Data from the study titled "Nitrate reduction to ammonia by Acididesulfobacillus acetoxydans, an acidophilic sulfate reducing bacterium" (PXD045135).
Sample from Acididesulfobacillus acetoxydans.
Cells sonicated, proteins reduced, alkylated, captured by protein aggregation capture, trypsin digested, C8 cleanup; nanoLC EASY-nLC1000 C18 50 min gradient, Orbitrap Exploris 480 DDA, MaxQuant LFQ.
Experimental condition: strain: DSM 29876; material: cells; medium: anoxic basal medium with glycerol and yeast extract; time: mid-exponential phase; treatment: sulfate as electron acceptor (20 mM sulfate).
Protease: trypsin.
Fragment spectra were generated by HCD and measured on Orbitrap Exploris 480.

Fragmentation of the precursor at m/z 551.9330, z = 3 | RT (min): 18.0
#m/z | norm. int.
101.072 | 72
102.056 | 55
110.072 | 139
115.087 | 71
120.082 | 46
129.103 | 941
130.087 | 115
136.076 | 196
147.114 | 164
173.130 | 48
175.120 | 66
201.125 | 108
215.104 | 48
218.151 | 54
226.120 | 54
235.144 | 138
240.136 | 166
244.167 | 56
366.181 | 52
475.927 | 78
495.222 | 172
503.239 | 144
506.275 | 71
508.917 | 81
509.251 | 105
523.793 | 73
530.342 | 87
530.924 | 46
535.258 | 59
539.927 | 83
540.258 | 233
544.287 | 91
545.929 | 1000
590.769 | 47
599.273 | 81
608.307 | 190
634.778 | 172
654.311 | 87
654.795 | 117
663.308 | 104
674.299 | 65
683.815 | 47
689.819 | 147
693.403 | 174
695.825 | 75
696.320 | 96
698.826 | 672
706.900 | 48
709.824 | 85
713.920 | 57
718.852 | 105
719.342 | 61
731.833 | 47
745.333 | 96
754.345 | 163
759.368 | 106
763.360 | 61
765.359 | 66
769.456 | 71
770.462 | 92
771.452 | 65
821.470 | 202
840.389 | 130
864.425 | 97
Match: no reliable match
Precursor neutral mass: 1652.777 Da